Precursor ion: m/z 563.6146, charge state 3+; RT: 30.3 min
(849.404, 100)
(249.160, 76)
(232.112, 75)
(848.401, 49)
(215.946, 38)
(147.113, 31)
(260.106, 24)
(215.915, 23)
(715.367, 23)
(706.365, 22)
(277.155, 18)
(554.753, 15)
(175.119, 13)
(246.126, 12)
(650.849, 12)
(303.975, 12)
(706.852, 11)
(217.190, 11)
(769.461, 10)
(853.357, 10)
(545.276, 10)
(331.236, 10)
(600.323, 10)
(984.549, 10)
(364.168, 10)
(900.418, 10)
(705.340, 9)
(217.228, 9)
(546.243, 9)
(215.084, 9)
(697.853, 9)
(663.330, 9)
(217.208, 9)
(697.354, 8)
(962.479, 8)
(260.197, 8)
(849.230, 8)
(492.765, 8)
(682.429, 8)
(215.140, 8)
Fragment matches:
- 147.113: y1 +K
- 260.197: y2 +I
- 331.236: y3 +A
- 682.429: y6 +HTL
- 769.461: y7 +S
- 984.549: y9 +SQ
- 600.323: y11(2+) +SQ
- 650.849: y12(2+) +T
- 715.367: y13(2+) +E
- 260.106: b2 +C[Carbamidomethyl]V
- 706.365: y13-18(2+)
- 706.852: y13-17(2+)
- 232.112: a2
Suggested sequence: C[Carbamidomethyl]VETSQSQSHTLAIK, 99%
PTMs: carbamidomethylation on C1; Molecular formula: C69H117N21O26S; Explained intensity: 33%; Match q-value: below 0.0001; From protein: Elongator complex protein 2 (ELP2, E1BEP7); Residues: 770-784; Taxon: Bos taurus; Order not fixed by the main ion series: C1-V2, S5-Q6, S7-Q8, H10-L12

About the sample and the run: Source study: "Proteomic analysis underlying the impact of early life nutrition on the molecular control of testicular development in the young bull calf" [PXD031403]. The sample under study is from Bos taurus. Conditions of this sample: material: testes parenchyma. Digestion enzyme: trypsin. Peptides were fragmented with HCD and the spectra were recorded on Q Exactive.